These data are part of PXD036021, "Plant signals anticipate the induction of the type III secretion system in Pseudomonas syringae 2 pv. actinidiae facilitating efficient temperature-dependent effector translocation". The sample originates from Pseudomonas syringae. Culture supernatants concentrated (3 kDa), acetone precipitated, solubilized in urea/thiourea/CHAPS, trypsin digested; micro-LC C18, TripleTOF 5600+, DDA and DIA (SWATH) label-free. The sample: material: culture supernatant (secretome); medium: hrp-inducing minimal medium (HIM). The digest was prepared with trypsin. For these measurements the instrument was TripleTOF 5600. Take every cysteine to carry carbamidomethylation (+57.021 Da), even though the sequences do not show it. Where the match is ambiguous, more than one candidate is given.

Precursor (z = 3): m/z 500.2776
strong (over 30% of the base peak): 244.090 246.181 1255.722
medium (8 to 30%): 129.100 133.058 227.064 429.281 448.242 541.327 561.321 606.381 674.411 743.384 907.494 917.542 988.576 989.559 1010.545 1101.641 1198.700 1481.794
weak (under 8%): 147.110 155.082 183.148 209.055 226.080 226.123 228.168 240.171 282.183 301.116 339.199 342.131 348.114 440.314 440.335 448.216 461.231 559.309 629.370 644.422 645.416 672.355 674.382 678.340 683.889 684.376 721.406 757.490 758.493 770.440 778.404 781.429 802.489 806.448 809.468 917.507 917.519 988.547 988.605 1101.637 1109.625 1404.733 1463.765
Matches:
1. DQGPIADKLLSDVK, 0.99
Mods: none; Chemical formula: C65H111N17O23; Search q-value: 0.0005; Organism: Pseudomonas syringae; Neutral mass: 1497.811 Da; Residues whose order the peaks leave open: D1-Q2, S11-D12
Ions assigned:
ion	m/z
y1	147.110
int GP	155.082
b2-H2O	226.080
b2-NH3	227.064
y2-H2O	228.168
b2	244.090
y2	246.181
b3	301.116
int GPIA	339.199
y4	448.242
b9-NH3^2	461.231
y5	561.321
y6	674.411
y13-NH3^2	683.889
y7	802.489
y8	917.519
y9	988.576
y10	1101.641
y11	1198.700
y12	1255.722